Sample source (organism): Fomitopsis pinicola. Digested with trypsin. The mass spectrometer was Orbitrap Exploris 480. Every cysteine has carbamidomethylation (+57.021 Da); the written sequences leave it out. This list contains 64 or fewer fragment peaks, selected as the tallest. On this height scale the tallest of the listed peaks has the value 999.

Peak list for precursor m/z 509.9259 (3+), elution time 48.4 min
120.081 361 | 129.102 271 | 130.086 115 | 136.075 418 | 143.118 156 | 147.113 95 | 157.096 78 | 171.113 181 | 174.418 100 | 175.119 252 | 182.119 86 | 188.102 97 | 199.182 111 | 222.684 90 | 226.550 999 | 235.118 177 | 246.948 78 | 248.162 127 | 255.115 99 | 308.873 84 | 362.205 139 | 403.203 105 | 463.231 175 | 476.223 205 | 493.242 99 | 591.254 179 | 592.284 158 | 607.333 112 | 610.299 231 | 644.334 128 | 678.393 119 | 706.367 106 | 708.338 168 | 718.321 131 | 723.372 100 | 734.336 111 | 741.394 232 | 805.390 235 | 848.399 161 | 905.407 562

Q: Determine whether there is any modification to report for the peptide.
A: Yes, namely oxidation on M11.

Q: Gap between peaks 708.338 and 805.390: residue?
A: Gap 97.052: proline (P), residue mass 97.053.

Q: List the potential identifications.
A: HPEVFIPSGIM(+15.99)ER (0.99)

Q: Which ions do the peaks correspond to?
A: {"175.119": "y1 +R", "708.338": "y6", "805.390": "y7 +P", "403.203": "y7^2", "235.118": "b2 +HP", "463.231": "b4 +EV", "610.299": "b5 +F", "644.334": "y6-CH4SO", "741.394": "y7-CH4SO", "592.284": "b5-H2O", "120.081": "imm(F)"}

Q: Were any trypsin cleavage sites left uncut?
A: No site was missed.

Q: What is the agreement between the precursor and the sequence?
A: The theoretical value, m/z 509.9257, yields a relative error of +0.5 ppm.

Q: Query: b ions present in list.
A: b2, b4 and b5.

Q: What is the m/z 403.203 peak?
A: The m/z 403.203 peak is y7^2, meaning the last 7 residues (PSGIMER), charge 2+.